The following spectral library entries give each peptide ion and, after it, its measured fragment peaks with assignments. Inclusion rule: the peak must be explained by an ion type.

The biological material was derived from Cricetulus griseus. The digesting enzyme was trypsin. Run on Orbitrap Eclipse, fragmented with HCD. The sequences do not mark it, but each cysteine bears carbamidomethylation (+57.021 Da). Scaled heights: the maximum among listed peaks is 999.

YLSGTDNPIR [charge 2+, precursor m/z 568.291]
(859.424) 999 <y(8)>
(136.075) 710 <immonium Y>
(249.159) 614 <a(2)>
(277.154) 150 <b(2)>
(772.392) 147 <y(7)>
(499.298) 136 <y(4)>
(175.118) 128 <y(1)>
(972.503) 95 <y(9)>
(614.330) 59 <y(5)>
(421.211) 52 <b(4)>
(385.257) 48 <y(3)>
(841.413) 47 <y(8)-18>
(559.282) 45 <prec-18^2>
(715.372) 44 <y(6)>
(477.753) 30 <y(9)-18^2>
(201.124) 26 <LS internal>
Confidence: 99%